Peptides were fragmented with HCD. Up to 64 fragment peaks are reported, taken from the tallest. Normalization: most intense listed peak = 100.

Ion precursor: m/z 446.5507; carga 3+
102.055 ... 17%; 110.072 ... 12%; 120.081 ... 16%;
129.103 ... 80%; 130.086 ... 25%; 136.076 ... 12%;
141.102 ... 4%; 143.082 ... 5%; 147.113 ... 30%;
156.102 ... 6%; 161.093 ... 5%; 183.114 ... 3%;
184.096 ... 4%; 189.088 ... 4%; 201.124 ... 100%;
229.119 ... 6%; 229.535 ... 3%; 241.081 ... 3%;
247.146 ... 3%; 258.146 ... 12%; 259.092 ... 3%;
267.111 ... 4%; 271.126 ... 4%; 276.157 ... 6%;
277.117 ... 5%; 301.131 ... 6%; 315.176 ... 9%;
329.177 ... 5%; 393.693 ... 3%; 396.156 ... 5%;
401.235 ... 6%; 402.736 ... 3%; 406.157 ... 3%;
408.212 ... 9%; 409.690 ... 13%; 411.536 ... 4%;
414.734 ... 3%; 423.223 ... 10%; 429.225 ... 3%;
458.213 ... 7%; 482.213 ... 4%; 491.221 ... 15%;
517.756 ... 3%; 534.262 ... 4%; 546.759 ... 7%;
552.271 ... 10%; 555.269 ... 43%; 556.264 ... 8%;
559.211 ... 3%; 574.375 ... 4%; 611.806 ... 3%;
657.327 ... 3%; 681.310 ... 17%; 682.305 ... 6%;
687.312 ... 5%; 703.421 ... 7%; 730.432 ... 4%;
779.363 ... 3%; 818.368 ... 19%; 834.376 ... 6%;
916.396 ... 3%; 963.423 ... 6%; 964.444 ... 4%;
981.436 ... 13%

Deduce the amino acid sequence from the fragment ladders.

The precursor is at m/z 446.5507, its charge is 3+, and its neutral mass is 1336.630 Da.

y ladder as read from the C-terminus, with water plus a proton (19.018) as the base:
y1 147.113: +128.095 = K
y2 276.157: +129.044 = E
y3 423.223: +147.066 = F
y4 552.271: +129.048 = E
y5 681.310: +129.039 = E
y6 818.368: +137.058 = H
y7 981.436: +163.068 = Y
From the last y ion to the intact peptide (MH+): 356.20 = a gap of unknown composition

b series | from N-terminus | start H+ (1.007):
b2 229.119: +228.112 = a gap (could be D + L/I, or E + V, or M + P, in either order)
b? 657.327: +428.208 = a gap of unknown composition

From b 229.119, y 981.436 and the neutral mass: 128.09 = K

Partial sequence: [gap 228.112]KYHEEFEK.

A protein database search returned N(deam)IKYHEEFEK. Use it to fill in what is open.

228.112 Da is N(deam)I, whose residues add up to 228.111.
Calculated mass 1336.630 Da; observed 1336.630 Da.

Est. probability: 0.99
Marked peaks: 102.055 (imm. E); 110.072 (imm. H); 120.081 (imm. F); 129.103 (y1-H2O); 130.086 (y1-NH3); 136.076 (imm. Y); 147.113 (y1); 201.124 (a2); 229.119 (b2); 241.081 (internal-EE-H2O); 258.146 (y2-H2O); 259.092 (internal-EE); 267.111 (internal-HE); 276.157 (y2); 277.117 (internal-EF); 301.131 (internal-YH); 329.177 (b5 2+); 393.693 (b6 2+); 408.212 (y9 3+); 409.690 (y6 2+); 423.223 (y3); 429.225 (internal-KYH); 458.213 (b7 2+); 482.213 (y7-H2O 2+); 491.221 (y7 2+); 534.262 (y4-H2O); 546.759 (y8-NH3 2+); 552.271 (y4); 555.269 (y8 2+); 611.806 (y9 2+); 657.327 (b5); 681.310 (y5); 818.368 (y6); 963.423 (y7-H2O); 981.436 (y7)